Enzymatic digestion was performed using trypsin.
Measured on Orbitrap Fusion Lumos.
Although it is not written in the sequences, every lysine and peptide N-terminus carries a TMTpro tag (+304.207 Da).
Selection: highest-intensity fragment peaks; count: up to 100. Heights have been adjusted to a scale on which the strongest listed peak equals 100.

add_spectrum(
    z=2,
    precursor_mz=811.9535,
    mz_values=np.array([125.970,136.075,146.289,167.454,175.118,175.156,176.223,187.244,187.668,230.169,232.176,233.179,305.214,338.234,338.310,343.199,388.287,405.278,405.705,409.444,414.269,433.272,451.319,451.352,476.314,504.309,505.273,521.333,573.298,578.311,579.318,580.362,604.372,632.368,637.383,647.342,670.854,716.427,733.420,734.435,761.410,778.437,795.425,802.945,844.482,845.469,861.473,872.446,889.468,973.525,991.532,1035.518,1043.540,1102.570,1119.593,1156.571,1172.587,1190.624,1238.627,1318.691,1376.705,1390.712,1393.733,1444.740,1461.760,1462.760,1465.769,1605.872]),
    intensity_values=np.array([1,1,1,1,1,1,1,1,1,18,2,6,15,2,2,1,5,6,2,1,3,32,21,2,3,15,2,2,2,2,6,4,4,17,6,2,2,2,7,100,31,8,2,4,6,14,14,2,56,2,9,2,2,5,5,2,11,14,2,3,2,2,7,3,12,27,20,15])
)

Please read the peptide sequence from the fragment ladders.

In neutral form, the 2+ precursor at m/z 811.9535 has a mass of 1621.892 Da.

Here is the y series, read from the C-terminus and starting from water plus a proton (19.018):
y1 451.319: +432.301 = K(+304.21)
y2 580.362: +129.043 = E
y3 637.383: +57.021 = G
y4 734.435: +97.052 = P
y6 991.532: +257.097 = possibly A + W, or E + Q
y7 1119.593: +128.061 = Q
y8 1190.624: +71.031 = A
Subtract the last y ion from the whole peptide (MH+): 432.28 = Q with the terminal +304.21

b ions read from the N-terminal end; the starting point is a proton (1.007):
b1 433.272: +432.265 = Q with the terminal +304.21
b2 504.309: +71.037 = A
b3 632.368: +128.059 = Q
b4 761.410: +129.042 = E
b5 889.468: +128.058 = Q
b7 1043.540: +154.072 = possibly G + P
b8 1172.587: +129.047 = E
MH+ less water exceeds the last b ion by 432.30, corresponding to K(+304.21)

The match is the peptide QAQEQPGEK. Its calculated mass is 1621.892 Da.

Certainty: firm
Interpreted peaks: 305.214: cleaved tag | 405.278: a_1+ | 433.272: b_1+ | 451.319: y_1+ | 476.314: a_2+ | 504.309: b_2+ | 580.362: y_2+ | 604.372: a_3+ | 632.368: b_3+ | 637.383: y_3+ | 716.427: y_4-H2O+ | 733.420: a_4+ | 734.435: y_4+ | 761.410: b_4+ | 802.945: parent-H2O++ | 844.482: y_5-H2O+ | 845.469: y_5-NH3+ | 861.473: a_5+ | 872.446: b_5-NH3+ | 889.468: b_5+ | 973.525: y_6-H2O+ | 991.532: y_6+ | 1043.540: b_7+ | 1102.570: y_7-NH3+ | 1119.593: y_7+ | 1172.587: b_8+ | 1190.624: y_8+